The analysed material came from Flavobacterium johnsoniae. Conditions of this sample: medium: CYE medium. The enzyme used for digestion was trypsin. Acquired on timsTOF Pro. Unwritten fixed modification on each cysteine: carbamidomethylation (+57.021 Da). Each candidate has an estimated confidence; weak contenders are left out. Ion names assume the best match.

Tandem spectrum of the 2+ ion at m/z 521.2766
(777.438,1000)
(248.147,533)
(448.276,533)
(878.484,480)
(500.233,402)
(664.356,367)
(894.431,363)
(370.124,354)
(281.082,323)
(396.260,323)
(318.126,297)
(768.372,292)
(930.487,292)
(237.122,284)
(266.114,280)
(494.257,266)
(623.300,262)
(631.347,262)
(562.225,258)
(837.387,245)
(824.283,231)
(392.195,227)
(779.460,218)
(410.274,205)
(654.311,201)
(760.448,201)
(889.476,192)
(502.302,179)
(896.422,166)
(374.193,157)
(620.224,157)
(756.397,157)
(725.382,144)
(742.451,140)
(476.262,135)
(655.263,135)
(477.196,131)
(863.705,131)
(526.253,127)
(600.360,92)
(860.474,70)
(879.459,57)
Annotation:
y4: 448.276
y6 +SE: 664.356
y7 +L: 777.438
y8 +T: 878.484
y8-H2O: 860.474
a2: 237.122
Rank 1: YTLSETSLK [very strong]
Mods: none
Intensity explained: 25%
Backbone bonds with an ion: 4 of 8
Neutral mass: 1040.539 Da